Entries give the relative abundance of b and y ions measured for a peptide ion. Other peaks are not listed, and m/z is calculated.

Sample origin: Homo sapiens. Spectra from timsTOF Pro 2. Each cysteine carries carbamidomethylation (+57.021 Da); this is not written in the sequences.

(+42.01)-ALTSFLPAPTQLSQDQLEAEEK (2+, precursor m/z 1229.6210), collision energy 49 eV
328.187: 90 [b3]
405.198: 38 [y3]
415.219: 48 [b4]
476.235: 43 [y4]
562.287: 62 [b5]
605.278: 17 [y5]
675.371: 62 [b6]
772.424: 17 [b7]
843.461: 68 [b8]
846.420: 100 [y7]
1176.538: 18 [y10]
1289.622: 20 [y11]
1615.781: 87 [y14]
1686.818: 20 [y15]

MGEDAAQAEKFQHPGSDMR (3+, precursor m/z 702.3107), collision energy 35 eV
306.159: 54 [y2]
331.650: 72 [y6++]
400.179: 60 [y7++]
433.139: 35 [b4]
504.176: 12 [b5]
565.240: 32 [y5]
575.213: 40 [b6]
601.790: 28 [y10++]
662.293: 68 [y6]
701.830: 14 [y12++]
799.352: 12 [y7]
799.357: 32 [b15++]
801.378: 100 [y14++]
927.410: 59 [y8]
987.442: 42 [y18++]
1074.479: 15 [y9]
1443.632: 67 [b13]

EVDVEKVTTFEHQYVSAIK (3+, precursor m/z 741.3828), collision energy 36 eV
331.234: 28 [y3]
344.145: 41 [b3]
400.213: 79 [b7++]
418.266: 8 [y4]
473.261: 100 [y8++]
501.261: 18 [b9++]
517.334: 8 [y5]
537.783: 8 [y9++]
572.256: 7 [b5]
661.841: 9 [y11++]
680.398: 25 [y6]
700.351: 30 [b6]
707.846: 19 [b12++]
712.364: 21 [y12++]
761.899: 16 [y13++]
799.420: 23 [b7]
808.456: 41 [y7]
825.946: 44 [y14++]
853.407: 26 [b14++]
890.467: 65 [y15++]
902.941: 20 [b15++]
945.515: 26 [y8]
981.976: 62 [b17++]
997.515: 21 [y17++]
1038.518: 15 [b18++]
1074.558: 26 [y9]
1221.626: 8 [y10]
1277.626: 43 [b11]
1322.674: 7 [y11]
1423.722: 8 [y12]

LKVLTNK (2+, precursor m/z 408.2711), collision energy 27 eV
242.186: 100 [b2]
261.156: 34 [y2]
362.203: 43 [y3]
475.287: 35 [y4]
574.356: 55 [y5]
702.451: 10 [y6]